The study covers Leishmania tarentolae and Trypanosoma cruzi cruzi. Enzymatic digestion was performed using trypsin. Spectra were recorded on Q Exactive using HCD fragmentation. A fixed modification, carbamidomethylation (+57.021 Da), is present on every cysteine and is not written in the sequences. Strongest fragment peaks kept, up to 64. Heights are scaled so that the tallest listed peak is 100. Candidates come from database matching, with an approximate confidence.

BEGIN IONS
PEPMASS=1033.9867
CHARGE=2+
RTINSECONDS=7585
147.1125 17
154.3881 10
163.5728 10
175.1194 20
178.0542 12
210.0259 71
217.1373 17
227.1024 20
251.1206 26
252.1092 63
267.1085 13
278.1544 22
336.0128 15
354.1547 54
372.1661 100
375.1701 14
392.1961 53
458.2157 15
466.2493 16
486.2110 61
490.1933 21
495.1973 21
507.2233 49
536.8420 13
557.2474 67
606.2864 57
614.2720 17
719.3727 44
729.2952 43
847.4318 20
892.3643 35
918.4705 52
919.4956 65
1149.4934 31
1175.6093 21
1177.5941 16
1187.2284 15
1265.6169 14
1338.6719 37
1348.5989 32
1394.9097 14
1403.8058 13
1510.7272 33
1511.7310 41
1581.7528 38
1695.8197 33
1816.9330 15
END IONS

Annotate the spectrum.
147.1125: y1+
252.1092: internal HN
278.1544: y2+
354.1547: b3-H2O+
372.1661: b3+
375.1701: y3-NH3+
392.1961: y3+
458.2157: a4+
486.2110: b4+
490.1933: b9++
507.2233: y4+
557.2474: b5+
606.2864: y5+
614.2720: b6+
719.3727: y6+
729.2952: b7+
847.4318: y7+
892.3643: b8+
918.4705: y8+
1149.4934: b11+
1175.6093: y11+
1338.6719: y12+
1348.5989: b13+
1510.7272: y14+
1511.7310: y14+ iso1
1581.7528: y15+
1695.8197: y16+

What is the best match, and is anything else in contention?
SFHNAGDYSAVAQIVDNMK
Match probability: 99%
Competing matches: -

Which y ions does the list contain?
y1, y2, y3, y4, y5, y6, y7, y8, y11, y12, y14, y15 and y16.

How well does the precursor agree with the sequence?
The error is +3.0 ppm relative to the theoretical m/z of 1033.9836.